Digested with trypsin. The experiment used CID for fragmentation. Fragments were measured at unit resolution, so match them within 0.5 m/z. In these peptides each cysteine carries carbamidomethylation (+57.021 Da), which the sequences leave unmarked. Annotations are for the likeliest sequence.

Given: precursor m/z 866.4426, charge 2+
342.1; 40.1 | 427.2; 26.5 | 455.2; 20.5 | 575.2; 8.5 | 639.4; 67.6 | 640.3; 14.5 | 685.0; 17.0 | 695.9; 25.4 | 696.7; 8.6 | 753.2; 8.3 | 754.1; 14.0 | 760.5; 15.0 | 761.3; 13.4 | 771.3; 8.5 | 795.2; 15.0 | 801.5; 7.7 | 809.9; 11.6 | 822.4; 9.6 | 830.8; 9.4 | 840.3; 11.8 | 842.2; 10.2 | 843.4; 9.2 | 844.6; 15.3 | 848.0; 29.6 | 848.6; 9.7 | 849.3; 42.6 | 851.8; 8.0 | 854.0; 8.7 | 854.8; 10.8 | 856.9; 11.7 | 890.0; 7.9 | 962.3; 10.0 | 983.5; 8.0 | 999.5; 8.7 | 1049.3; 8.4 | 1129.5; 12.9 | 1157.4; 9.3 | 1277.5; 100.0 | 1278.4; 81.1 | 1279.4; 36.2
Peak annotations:
m/z 575.2: y6
m/z 962.3: y9 +NCI
m/z 1049.3: y10 +S
m/z 1277.5: y12 +PM
m/z 639.4: y12++
m/z 695.9: y13++ +I
m/z 753.2: y14++ +D
m/z 809.9: y15++ +I
m/z 342.1: b3 +LID
m/z 455.2: b4 +I
m/z 1157.4: b10
m/z 427.2: a4
m/z 1129.5: a10
m/z 1278.4: y12 isotope
Proposed peptide: LIDIPMSNCINSGIGK (confidence 0.99)
Elemental formula: C73H126N20O24S2 | Calculated monoisotopic mass: 1730.8695 Da | Mass error: +0.6 ppm | Bond coverage: 7 of 15 | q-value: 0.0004 | Observed mass: 1730.871 Da | Residues whose order the peaks leave open: P5-M6, N8-I10, N11-K16